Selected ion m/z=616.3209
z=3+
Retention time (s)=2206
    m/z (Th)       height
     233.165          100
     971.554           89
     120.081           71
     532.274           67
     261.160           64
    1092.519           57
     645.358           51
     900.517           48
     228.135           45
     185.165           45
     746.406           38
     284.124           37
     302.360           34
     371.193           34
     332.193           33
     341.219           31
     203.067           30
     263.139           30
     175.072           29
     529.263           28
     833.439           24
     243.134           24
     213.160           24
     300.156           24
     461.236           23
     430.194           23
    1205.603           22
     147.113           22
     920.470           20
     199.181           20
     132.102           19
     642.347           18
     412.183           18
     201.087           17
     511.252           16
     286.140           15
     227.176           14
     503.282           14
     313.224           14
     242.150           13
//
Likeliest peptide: DSVGAVILGDSSTLAEGQK
ID confidence: 0.99
PTMs: none; Monoisotopic mass: 1845.9320 Da; Mass error: +4.8 ppm; Matched intensity: 60%; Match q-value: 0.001; Protein's organism: Legionella pneumophila
Annotated peaks:
  147.113 y1 +K
  332.193 y3 +GQ
  461.236 y4 +E
  532.274 y5 +A
  645.358 y6 +L
  746.406 y7 +T
  833.439 y8 +S
  920.470 y9 +S
  1092.519 y11 +GD
  1205.603 y12 +L
  203.067 b2 +DS
  430.194 b5 +VGA
  529.263 b6 +V
  642.347 b7 +I
  284.124 b3-H2O
  412.183 b5-H2O
  511.252 b6-H2O
  175.072 a2
  185.165 int VI-CO
  199.181 int IL-CO
  201.087 int AE
  213.160 int VI
  227.176 int IL
  228.135 int VGA
  286.140 int LGD
  341.219 int GAVI
  371.193 int LAEG

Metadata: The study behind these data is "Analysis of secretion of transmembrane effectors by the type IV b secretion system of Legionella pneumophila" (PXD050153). organism=Legionella pneumophila. The proteins were cleaved with trypsin. Instrument: Q Exactive (fragmentation by HCD).